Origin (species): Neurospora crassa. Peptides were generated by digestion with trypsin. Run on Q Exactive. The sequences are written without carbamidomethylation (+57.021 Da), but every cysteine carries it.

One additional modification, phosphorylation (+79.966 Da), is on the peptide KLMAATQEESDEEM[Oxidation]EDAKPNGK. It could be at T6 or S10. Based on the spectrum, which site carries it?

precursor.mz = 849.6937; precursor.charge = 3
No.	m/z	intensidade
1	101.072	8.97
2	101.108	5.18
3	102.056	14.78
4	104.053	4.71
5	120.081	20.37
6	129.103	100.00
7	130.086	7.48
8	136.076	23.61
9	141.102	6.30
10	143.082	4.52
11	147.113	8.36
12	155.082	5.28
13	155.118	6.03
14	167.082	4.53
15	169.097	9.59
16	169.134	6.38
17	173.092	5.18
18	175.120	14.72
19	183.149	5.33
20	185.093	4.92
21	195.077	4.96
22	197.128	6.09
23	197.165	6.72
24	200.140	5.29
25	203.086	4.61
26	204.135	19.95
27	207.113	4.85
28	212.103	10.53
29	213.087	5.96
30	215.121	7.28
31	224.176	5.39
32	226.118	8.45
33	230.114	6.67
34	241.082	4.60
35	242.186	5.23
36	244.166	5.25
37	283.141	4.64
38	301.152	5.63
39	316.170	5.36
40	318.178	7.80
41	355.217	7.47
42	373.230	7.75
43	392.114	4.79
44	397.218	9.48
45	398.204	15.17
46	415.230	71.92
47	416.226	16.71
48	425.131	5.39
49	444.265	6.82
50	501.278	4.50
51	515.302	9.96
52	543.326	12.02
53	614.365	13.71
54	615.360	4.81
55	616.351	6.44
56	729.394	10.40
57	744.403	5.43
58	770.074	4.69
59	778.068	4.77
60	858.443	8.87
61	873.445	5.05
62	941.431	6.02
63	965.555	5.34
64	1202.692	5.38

Modification site S10, peptide KLMAATQEES[Phospho]DEEM[Oxidation]EDAKPNGK. The signal assigned to b6 at 616.351, b7 at 744.403 and b8 at 873.445 is compatible with S10 and not with T6.

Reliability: 0.99
Ions assigned:
147.113 → y1
204.135 → y2
318.178 → y3
415.230 → y4
543.326 → y5
614.365 → y6
729.394 → y7
858.443 → y8
242.186 → b2
373.230 → b3
444.265 → b4
515.302 → b5
616.351 → b6
744.403 → b7
873.445 → b8
129.103 → y1-H2O
130.086 → y1-NH3
301.152 → y3-NH3
397.218 → y4-H2O
398.204 → y4-NH3
224.176 → b2-H2O
355.217 → b3-H2O
101.108 → a1
316.170 → internal LMA
392.114 → internal M[Oxidation]ED
101.072 → imm Q
102.056 → imm E
104.053 → imm M